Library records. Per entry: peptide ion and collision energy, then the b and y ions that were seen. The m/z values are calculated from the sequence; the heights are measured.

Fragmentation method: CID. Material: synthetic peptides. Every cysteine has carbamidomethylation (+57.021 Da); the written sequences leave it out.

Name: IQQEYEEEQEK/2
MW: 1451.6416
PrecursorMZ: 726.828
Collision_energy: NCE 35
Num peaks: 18
242.150 18 b2
276.155 3 y2
370.208 8 b3
404.214 7 y3
477.706 1 y7²⁺
499.251 11 b4
533.257 15 y4
606.257 16 y9²⁺
662.314 36 b5
670.286 16 y10²⁺
791.342 37 y6
920.400 8 b7
954.405 42 y7
1049.442 6 b8
1083.448 34 y8
1177.501 5 b9
1211.506 100 y9
1306.543 6 b10

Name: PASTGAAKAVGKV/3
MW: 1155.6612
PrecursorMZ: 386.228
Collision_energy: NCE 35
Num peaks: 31
118.086 4 y1
169.097 13 b2
237.158 2 y5²⁺
246.181 2 y2
256.129 4 b3
301.205 6 y6²⁺
303.203 8 y3
336.724 6 y7²⁺
342.687 4 b8²⁺
357.177 8 b4
372.242 13 y8²⁺
378.206 16 b9²⁺
400.753 6 y9²⁺
402.271 9 y4
414.198 8 b5
427.740 7 b10²⁺
451.277 9 y10²⁺
456.251 3 b11²⁺
473.308 24 y5
485.235 14 b6
494.793 100 y11²⁺
520.298 44 b12²⁺
530.311 80 y12²⁺
556.273 8 b7
601.403 3 y6
672.440 2 y7
684.367 4 b8
743.477 2 y8
800.499 2 y9
854.473 2 b10
911.495 1 b11

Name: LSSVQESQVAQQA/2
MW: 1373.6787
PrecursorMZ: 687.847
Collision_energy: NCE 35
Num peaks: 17
201.123 6 b2
218.114 14 y2
288.155 1 b3
346.172 18 y3
387.224 9 b4
417.209 52 y4
515.282 32 b5
516.278 43 y5
644.336 100 y6
731.368 85 y7
859.416 43 b8
860.411 41 y8
958.484 100 b9
988.469 28 y9
1029.521 56 b10
1087.538 2 y10
1157.580 59 b11